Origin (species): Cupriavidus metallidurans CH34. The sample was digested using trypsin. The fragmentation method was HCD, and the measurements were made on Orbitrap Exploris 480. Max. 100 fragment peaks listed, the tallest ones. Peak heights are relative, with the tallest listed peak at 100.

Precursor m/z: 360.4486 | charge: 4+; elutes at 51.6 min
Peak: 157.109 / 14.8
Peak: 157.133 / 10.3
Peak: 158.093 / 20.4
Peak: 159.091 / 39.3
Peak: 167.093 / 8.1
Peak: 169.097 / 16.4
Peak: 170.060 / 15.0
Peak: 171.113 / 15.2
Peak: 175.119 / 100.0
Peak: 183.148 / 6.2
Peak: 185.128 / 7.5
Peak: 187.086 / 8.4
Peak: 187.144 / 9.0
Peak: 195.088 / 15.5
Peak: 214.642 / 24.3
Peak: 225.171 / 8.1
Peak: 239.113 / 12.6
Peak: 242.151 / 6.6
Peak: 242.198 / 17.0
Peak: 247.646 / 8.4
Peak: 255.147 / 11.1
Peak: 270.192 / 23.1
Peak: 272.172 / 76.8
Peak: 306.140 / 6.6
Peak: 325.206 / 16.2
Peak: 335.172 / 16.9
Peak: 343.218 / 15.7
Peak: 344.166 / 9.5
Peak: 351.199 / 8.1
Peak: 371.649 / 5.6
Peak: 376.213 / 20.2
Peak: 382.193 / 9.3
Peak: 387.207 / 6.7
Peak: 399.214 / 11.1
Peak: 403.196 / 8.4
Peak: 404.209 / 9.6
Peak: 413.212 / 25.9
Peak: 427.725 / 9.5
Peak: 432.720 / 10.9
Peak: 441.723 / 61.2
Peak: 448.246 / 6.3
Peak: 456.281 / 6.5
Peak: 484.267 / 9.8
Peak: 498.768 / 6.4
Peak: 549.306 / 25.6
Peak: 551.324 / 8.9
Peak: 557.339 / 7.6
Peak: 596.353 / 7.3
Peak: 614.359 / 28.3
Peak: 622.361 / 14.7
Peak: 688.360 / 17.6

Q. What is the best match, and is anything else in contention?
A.
1) RLWMTHGLATPR (confident, 99%)

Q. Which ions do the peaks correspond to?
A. y1-18 at 157.109, int. LA-28 at 157.133, y1-17 at 158.093, W immonium at 159.091, int. HG-28 at 167.093, int. GL at 171.113, y1 at 175.119, int. LA at 185.128, int. HG at 195.088, int. TH at 239.113, int. GLA at 242.151, a2 at 242.198, y2-17 at 255.147, b2 at 270.192, y2 at 272.172, y7^2 at 376.213, b6-18^2 at 404.209, b6^2 at 413.212, b7-18^2 at 432.720, b7^2 at 441.723, y5 at 557.339, y6-18 at 596.353, y6 at 614.359, b5 at 688.360

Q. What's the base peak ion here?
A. m/z 175.119 is identified as y1, representing the last residue (R), charge 1+.

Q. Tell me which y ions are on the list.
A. y1, y2, y5, y6 and y7.